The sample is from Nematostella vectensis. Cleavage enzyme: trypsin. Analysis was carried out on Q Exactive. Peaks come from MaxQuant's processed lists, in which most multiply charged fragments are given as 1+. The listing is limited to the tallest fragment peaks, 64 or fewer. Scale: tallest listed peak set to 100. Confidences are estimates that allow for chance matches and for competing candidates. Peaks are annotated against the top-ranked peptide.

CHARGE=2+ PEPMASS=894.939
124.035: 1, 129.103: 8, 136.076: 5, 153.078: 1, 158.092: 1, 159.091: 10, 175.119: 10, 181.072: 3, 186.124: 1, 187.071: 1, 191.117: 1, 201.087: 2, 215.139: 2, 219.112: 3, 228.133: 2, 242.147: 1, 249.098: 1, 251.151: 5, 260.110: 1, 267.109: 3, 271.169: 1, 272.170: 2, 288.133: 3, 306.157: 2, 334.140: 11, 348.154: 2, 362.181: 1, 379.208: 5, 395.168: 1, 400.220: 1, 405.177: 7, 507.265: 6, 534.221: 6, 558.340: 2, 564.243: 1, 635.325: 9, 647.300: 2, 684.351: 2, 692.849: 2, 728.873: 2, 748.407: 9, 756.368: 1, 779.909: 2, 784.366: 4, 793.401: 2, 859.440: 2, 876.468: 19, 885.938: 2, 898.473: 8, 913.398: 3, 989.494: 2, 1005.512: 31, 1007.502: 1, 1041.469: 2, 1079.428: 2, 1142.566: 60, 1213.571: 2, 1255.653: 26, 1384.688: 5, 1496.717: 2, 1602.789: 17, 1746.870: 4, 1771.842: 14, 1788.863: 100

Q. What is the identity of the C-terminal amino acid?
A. Arginine, written R.

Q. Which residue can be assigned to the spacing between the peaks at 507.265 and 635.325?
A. Here the gap is 128.060, a match for glutamine (Q) with its residue mass of 128.059.

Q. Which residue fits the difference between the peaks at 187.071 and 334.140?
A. A gap of 147.069 fits phenylalanine (F), residue mass 147.068.

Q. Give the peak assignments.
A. 1788.863 is parent | 1142.566 is y9 | 1005.512 is y8 | 1255.653 is y10 | 876.468 is y7 | 1602.789 is y13 | 334.140 is b3 | 175.119 is y1 | 748.407 is y6 | 635.325 is y5 | 405.177 is b4 | 534.221 is b5 | 507.265 is y4 | 379.208 is y3 | 251.151 is internal-LH | 1384.688 is y11 | 784.366 is b7 | 219.112 is internal-FA | 913.398 is b8 | 267.109 is internal-HE | 348.154 is internal-FAE | 1041.469 is b9 | 692.849 is y11²⁺ | 793.401 is y13-NH3²⁺ | 885.938 is parent-H2O²⁺ | 859.440 is y7-NH3 | 647.300 is b6 | 201.087 is internal-AE | 362.181 is y3-NH3 | 191.117 is internal-FA-CO | 756.368 is a7 | 187.071 is b2 | 158.092 is y1-NH3 | 395.168 is internal-HEQ | 249.098 is internal-HE-H2O | 242.147 is internal-QL

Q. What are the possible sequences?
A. ADFAELHEQLQQGFR (confident)

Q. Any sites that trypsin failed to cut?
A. None present.